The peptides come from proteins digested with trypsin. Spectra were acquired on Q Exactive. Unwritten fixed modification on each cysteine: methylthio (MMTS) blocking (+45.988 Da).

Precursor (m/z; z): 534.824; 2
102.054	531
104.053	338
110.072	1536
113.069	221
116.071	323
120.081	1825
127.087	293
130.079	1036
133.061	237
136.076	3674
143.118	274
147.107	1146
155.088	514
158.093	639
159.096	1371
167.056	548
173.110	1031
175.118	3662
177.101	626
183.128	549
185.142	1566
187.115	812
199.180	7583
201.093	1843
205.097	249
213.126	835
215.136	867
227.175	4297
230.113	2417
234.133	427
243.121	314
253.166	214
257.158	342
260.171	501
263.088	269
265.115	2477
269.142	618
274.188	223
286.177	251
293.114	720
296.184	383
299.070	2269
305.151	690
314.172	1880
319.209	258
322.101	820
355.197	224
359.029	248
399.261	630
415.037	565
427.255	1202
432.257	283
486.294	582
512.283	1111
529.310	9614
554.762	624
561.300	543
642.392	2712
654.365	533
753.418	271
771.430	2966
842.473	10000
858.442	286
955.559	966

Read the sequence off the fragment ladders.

Taking the precursor at m/z 534.824 with its charge of 2+, we get a neutral mass of 1067.633 Da.

From a start of water plus a proton (19.018), the y ions read from the C-terminal end:
y1 175.118: +156.100 = R
y2 274.188: +99.070 = V
y4 432.257: +158.069 = perhaps A + S, or G + T (order unknown)
y5 529.310: +97.053 = P
y6 642.392: +113.082 = L/I
y7 771.430: +129.038 = E
y8 842.473: +71.043 = A
y9 955.559: +113.086 = L/I
From the final y ion to the whole peptide (MH+): 113.08 = L/I

b ladder (N-terminus first), start = proton (1.007):
b2 227.175: +226.168 = perhaps L/I + L/I
b4 427.255: +200.080 = perhaps A + E (order unknown)

That gives LLAELP{158.069}VR; these steps do not settle the rest. Any L could be I.

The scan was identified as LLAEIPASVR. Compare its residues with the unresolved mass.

The gap of 158.069 is AS, calculated 158.069.
Total: 1067.634 Da calculated, 1067.633 Da from the precursor.

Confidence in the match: 99%
Marked peaks: 175.118 y1, 274.188 y2, 432.257 y4, 529.310 y5, 642.392 y6, 771.430 y7, 842.473 y8, 955.559 y9, 227.175 b2, 427.255 b4, 158.093 y1-NH3, 257.158 y2-NH3, 512.283 y5-NH3, 753.418 y7-H2O, 199.180 a2, 399.261 a4, 314.172 internal-LAE, 355.197 internal-PASV, 102.054 immonium E